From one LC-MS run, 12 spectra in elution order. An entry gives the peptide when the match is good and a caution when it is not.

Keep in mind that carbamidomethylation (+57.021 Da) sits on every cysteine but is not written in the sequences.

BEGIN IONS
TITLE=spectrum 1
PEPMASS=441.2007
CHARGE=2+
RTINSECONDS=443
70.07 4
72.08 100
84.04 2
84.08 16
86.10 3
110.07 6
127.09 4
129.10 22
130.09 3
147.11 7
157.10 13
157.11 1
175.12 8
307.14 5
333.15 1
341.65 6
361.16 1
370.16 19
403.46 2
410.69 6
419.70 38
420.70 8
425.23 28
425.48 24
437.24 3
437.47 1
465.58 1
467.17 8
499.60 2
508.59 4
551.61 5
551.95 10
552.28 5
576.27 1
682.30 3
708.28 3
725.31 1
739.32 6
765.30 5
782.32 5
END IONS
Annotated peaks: imm V 72.08 | imm K-NH3 84.08 | y1-H2O 129.10 | y1-NH3 130.09 | y1 147.11 | y2 307.14 | y5(2+) 341.65 | y6-H2O(2+) 361.16 | y6(2+) 370.16 | y3 467.17 | y5 682.30 | y6 739.32
Proposed peptide: (carb)-VGSKCCK
Confidence: 90%
Mass error: -3.0 ppm | Bonds covered: 5 of 6 | Source protein: Albumin (ALB, P02768) | Residues the ladder does not order: S3-K4

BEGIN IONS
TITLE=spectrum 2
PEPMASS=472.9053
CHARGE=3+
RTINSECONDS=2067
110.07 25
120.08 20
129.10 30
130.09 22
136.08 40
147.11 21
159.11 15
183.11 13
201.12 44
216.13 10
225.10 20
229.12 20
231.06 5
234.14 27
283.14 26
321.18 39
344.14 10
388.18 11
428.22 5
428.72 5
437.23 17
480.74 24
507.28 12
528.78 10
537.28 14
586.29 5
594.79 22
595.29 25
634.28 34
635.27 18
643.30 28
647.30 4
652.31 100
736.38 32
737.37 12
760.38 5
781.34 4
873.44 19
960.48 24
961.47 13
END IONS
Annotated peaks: imm H 110.07 | y1-H2O 129.10 | y1-NH3 130.09 | y1 147.11 | a2 201.12 | y2-H2O 216.13 | internal SH 225.10 | b2 229.12 | internal N(deam)D 231.06 | y2 234.14 | y3 321.18 | b3 344.14 | y8-H2O(2+) 428.22 | y8-H2O(2+) iso1 428.72 | y8(2+) 437.23 | y9(2+) 480.74 | y5 507.28 | y10(2+) 537.28 | y11-NH3(2+) 586.29 | y11(2+) 594.79 | y11(2+) iso1 595.29 | y12-H2O(2+) 643.30 | y12(2+) 652.31 | y7 736.38 | y8 873.44
Proposed peptide: IN(deam)DISHTQSVSSK
Confidence: 99%
Mass error: +3.4 ppm | Bonds covered: 10 of 12 | Source protein: Leptin (LEP, P41159) | Residues the ladder does not order: T7-Q8, S9-V10

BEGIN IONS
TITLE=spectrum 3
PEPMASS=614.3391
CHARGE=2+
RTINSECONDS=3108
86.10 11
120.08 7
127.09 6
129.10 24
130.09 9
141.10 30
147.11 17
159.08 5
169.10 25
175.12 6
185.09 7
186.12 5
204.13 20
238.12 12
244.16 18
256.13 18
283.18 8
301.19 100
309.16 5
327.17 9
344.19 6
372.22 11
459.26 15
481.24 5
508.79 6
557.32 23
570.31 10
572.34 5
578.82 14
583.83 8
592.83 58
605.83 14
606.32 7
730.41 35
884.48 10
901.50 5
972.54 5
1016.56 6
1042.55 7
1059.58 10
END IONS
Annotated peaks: imm L/I 86.10 | y1-H2O 129.10 | y1-NH3 130.09 | a2 141.10 | y1 147.11 | internal SA 159.08 | b2 169.10 | internal PS 185.09 | y2-H2O 186.12 | y2 204.13 | b3-H2O 238.12 | b3 256.13 | y3-H2O 283.18 | y3 301.19 | b4-H2O 309.16 | b4 327.17 | y4 372.22 | y5 459.26 | b5-NH3 481.24 | y12-NH3(2+) 570.31 | y6 572.34 | y12(2+) 578.82 | precursor-NH3(2+) 605.83 | y8 730.41 | y9-NH3 884.48 | y11-NH3 1042.55 | y11 1059.58
Proposed peptide: APSAK(carb)GTISAPGK
Confidence: 99%
Mass error: +1.4 ppm | Bonds covered: 11 of 12 | Source protein: Treacle protein (TCOF1, Q13428) | Residues the ladder does not order: G6-T7

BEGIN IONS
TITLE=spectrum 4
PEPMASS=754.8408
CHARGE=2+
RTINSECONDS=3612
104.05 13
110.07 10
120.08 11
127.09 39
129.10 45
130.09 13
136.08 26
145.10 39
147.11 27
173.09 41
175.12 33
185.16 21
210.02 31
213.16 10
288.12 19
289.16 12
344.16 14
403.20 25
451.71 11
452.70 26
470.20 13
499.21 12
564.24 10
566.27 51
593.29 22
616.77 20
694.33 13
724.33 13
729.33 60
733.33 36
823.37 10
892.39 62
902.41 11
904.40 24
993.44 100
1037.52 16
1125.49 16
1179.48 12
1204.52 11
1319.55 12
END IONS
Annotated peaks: imm Y 136.08 | a2 145.10 | b2 173.09 | y1 175.12 | b3 288.12 | y2 289.16 | internal DGK(carb) 344.16 | y3 403.20 | b5-NH3 499.21 | y4 566.27 | y5 729.33 | y6 892.39 | y7 993.44 | y9-NH3 1204.52 | y10-NH3 1319.55
Proposed peptide: TADGK(carb)TYYYNNR
Confidence: 65%
Competing matches: (carb)-TADGKTYYYNNR 35%
Source protein: Transcription elongation regulator 1 (TCERG1, O14776)

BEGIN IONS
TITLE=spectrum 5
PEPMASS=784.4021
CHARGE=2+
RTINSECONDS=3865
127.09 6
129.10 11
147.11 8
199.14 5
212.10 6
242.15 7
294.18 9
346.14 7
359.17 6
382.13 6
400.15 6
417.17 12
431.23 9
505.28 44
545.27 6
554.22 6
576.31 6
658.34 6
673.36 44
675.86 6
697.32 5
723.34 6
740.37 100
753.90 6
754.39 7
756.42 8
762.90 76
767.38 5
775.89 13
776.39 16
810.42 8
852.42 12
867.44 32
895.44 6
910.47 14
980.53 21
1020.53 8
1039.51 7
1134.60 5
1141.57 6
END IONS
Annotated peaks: y1-H2O 129.10 | y1 147.11 | internal PN 212.10 | y2 294.18 | internal PNF 359.17 | y4 505.28 | y5 576.31 | y6 673.36 | y13(2+) 675.86 | b8-H2O 740.37 | precursor-NH3(2+) 775.89 | precursor-NH3(2+) iso1 776.39 | y7 810.42 | y8 867.44 | b9 895.44 | y9 980.53
Proposed peptide: (carb)-SSGNAKIGHPAPNFK
Confidence: 90%
Competing matches: SSGNAK(carb)IGHPAPNFK 10%
Mass error: -0.4 ppm | Bonds covered: 9 of 14 | Source protein: Peroxiredoxin-1 (PRDX1, Q06830) | Residues the ladder does not order: S1-S2, G3-K6, P12-N13

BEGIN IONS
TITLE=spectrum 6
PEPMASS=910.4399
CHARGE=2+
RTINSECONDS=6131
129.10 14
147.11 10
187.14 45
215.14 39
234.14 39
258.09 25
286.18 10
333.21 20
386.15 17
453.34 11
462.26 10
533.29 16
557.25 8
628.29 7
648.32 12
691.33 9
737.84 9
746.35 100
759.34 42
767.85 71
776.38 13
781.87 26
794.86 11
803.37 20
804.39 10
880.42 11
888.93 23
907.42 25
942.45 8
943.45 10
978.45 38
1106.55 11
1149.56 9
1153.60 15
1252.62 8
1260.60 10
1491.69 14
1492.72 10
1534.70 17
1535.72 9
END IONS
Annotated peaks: y1-H2O 129.10 | y1 147.11 | a2 187.14 | b2 215.14 | y2 234.14 | internal PC 258.09 | b3 286.18 | y3 333.21 | internal PCQ 386.15 | y4 462.26 | y5 533.29 | internal PCQK(carb) 557.25 | internal PCQK(carb)A 628.29 | y6 648.32 | y13-NH3(2+) 759.34 | y13(2+) 767.85 | y7 776.38 | y14-NH3(2+) 794.86 | y14(2+) 803.37 | y8 907.42 | y9 978.45 | y10 1149.56 | y11-NH3 1260.60 | y13 1534.70
Proposed peptide: TIAPCQK(carb)AMQDAEVSK
Confidence: 90%
Competing matches: (carb)-TIAPCQKAMQDAEVSK 10%
Mass error: +2.7 ppm | Bonds covered: 12 of 15 | Source protein: Stress-70 protein, mitochondrial (HSPA9, P38646) | Residues the ladder does not order: T1-I2, P4-Q6

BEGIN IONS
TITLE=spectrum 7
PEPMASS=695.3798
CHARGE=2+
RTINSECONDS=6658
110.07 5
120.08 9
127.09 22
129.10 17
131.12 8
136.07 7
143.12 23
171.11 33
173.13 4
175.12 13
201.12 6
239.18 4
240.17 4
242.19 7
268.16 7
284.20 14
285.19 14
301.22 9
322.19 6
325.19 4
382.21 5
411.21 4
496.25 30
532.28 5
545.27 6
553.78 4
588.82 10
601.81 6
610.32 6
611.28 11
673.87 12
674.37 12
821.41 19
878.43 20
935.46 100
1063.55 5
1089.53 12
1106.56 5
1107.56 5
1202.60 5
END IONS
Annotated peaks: imm Y 136.07 | y1 175.12 | internal LK 242.19 | internal GPL 268.16 | b7-NH3(2+) 325.19 | y7(2+) 411.21 | y4 496.25 | y10(2+) 532.28 | y11(2+) 588.82 | y5 611.28 | y7 821.41 | y8 878.43 | y9 935.46 | y10 1063.55
Proposed peptide: (carb)-AVLKGGPLDGTYR
Confidence: 85%
Competing matches: AVLK(carb)GGPLDGTYR 10%
Mass error: +2.8 ppm | Bonds covered: 8 of 12 | Source protein: Carbonic anhydrase 2 (CA2, P00918) | Residues the ladder does not order: A1-V2, P7-L8, G10-Y12

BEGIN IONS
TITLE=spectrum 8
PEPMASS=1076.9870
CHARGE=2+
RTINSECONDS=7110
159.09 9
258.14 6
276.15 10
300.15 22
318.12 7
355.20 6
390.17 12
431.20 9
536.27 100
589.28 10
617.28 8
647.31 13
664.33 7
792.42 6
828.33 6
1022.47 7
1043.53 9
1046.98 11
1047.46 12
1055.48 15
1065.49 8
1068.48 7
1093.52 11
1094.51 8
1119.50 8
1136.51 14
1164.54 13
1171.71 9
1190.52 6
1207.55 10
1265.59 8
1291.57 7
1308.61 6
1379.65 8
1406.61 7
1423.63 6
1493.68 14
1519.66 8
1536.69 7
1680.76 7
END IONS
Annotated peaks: imm W 159.09 | y2-H2O 258.14 | y2 276.15 | b3 300.15 | internal PYE 390.17 | b4 431.20 | y4 536.27 | a5 589.28 | b5 617.28 | y5-NH3 647.31 | y5 664.33 | b7-NH3 828.33 | y8-H2O 1047.46 | y8 1065.49 | precursor-NH3(2+) 1068.48 | y9-NH3 1119.50 | y9 1136.51 | y10-NH3 1190.52 | y10 1207.55 | y11-NH3 1291.57 | y11 1308.61 | y13-NH3 1519.66 | y13 1536.69
Proposed peptide: LGEMWNNTAADDK(carb)QPYEK
Confidence: 70%
Competing matches: (carb)-LGEMWNNTAADDKQPYEK 25%
Source protein: High mobility group protein B1 (HMGB1, P09429)

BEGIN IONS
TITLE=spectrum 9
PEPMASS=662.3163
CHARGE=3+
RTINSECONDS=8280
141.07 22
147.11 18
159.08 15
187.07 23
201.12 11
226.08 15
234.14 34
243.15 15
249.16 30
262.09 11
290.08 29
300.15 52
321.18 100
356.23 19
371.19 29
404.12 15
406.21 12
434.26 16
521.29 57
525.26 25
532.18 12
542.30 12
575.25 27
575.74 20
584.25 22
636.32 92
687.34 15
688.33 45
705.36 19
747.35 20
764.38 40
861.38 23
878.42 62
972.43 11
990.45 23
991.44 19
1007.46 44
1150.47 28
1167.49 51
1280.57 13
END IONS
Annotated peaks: y1 147.11 | a2 159.08 | b2 187.07 | internal SI 201.12 | y2 234.14 | internal AK(carb) 243.15 | internal CE-CO 262.09 | internal CE 290.08 | b3 300.15 | y3 321.18 | internal LAK(carb) 356.23 | b4 371.19 | internal CEN 404.12 | internal AK(carb)Y 406.21 | y4 434.26 | y5 521.29 | b5-NH3 525.26 | internal CENQ 532.18 | b5 542.30 | y10-H2O(2+) 575.25 | y10-NH3(2+) 575.74 | y10(2+) 584.25 | y6 636.32 | b6-H2O 687.34 | b6-NH3 688.33 | b6 705.36 | y7-NH3 747.35 | y7 764.38 | y8-NH3 861.38 | y8 878.42 | y9-NH3 990.45 | y9 1007.46 | y10-NH3 1150.47 | y10 1167.49 | y11 1280.57
Proposed peptide: ADLAK(carb)YICENQDSISSK
Confidence: 98%
Mass error: +3.2 ppm | Bonds covered: 15 of 16 | Source protein: Albumin (ALB, P02768) | Residues the ladder does not order: A1-D2

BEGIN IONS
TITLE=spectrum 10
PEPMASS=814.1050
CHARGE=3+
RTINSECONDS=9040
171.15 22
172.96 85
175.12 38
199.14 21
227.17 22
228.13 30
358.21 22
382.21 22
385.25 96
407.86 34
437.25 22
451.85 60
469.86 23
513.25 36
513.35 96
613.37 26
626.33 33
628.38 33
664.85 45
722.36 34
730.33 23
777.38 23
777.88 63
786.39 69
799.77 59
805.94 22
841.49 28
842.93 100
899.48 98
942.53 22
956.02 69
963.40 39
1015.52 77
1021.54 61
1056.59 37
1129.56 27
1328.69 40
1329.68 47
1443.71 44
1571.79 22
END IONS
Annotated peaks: y1 175.12 | internal IL 227.17 | internal MIL 358.21 | b4-NH3 382.21 | y3 385.25 | b5-NH3 513.25 | y4 513.35 | b6-NH3 626.33 | y5 628.38 | y12(2+) 664.85 | y13(2+) 722.36 | y14-H2O(2+) 777.38 | y14-NH3(2+) 777.88 | y14(2+) 786.39 | y7 841.49 | y15(2+) 842.93 | y16(2+) 899.48 | y8 942.53 | y17(2+) 956.02 | y18(2+) 1021.54 | y9 1056.59 | y12 1328.69 | y12 iso1 1329.68 | y13 1443.71 | y14 1571.79
Proposed peptide: (carb)-AGVKMILIQDGSQNTNVDKPLR
Confidence: 85%
Competing matches: AGVK(carb)MILIQDGSQNTNVDKPLR 10%
Mass error: +1.1 ppm | Bonds covered: 14 of 21 | Source protein: Far upstream element-binding protein 2 (KHSRP, Q92945) | Residues the ladder does not order: A1-K4, G11-Q13, N16-V17, P20-L21

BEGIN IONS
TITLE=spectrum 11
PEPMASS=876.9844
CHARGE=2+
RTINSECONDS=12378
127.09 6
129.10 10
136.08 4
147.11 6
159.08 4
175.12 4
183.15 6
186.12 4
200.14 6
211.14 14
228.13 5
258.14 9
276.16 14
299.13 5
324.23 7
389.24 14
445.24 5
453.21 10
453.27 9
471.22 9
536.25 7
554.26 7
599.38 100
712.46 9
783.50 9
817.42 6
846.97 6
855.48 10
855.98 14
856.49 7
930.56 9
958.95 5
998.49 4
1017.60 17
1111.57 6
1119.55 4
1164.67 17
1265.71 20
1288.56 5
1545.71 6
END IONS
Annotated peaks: y1-H2O 129.10 | y1 147.11 | internal GT 159.08 | internal IP-CO 183.15 | internal GK 186.12 | internal IP 211.14 | y2-H2O 258.14 | y2 276.16 | internal IPL 324.23 | y3 389.24 | internal PLIE 453.27 | b5-NH3 471.22 | y5 599.38 | y6 712.46 | y7 783.50 | y8 930.56 | y9 1017.60 | y10 1164.67 | y11 1265.71
Proposed peptide: (carb)-TGTGKTFSFAIPLIEK
Confidence: 85%
Competing matches: TGTGK(carb)TFSFAIPLIEK 15%
Mass error: +4.8 ppm | Bonds covered: 10 of 15 | Source protein: Nucleolar RNA helicase 2 (DDX21, Q9NR30) | Residues the ladder does not order: T1-K5, P12-L13

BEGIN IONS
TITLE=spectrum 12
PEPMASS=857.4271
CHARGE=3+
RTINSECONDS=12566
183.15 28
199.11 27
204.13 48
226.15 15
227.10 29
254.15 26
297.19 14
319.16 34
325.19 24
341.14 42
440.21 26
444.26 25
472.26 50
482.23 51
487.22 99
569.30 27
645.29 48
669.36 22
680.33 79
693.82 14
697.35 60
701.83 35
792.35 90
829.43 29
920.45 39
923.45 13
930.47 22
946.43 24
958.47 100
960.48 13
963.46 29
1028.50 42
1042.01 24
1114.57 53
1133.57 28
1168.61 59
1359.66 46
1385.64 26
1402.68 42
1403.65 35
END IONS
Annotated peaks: internal EP-CO 199.11 | y2 204.13 | a3 226.15 | internal EP 227.10 | b3 254.15 | y3 319.16 | internal PEN 341.14 | internal PENV 440.21 | a5 444.26 | b5 472.26 | y4 482.23 | internal PPYE 487.22 | b6 569.30 | y5 645.29 | internal PPYEPL 697.35 | y11(2+) 701.83 | y6 792.35 | b8 829.43 | a9 930.47 | y7-NH3 946.43 | b9 958.47 | y7 963.46 | b11 1168.61 | y11-NH3 1385.64 | y11 1402.68
Proposed peptide: GPVFAPPYEPLPENVK(carb)FYYDGK
Confidence: 90%
Competing matches: (carb)-GPVFAPPYEPLPENVKFYYDGK 10%
Mass error: +2.5 ppm | Bonds covered: 12 of 21 | Source protein: DNA topoisomerase 1 (TOP1, P11387) | Residues the ladder does not order: G1-V3, F4-A5, P7-Y8, P10-L11, P12-V15, G21-K22

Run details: Sample from Homo sapiens. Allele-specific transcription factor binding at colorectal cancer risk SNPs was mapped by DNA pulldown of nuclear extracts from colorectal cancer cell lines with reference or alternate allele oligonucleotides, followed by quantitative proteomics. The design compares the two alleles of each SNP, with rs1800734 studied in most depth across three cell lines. Recorded for this sample: strain: LoVo. Proteins were subjected to digestion with trypsin. The experiment used HCD for fragmentation.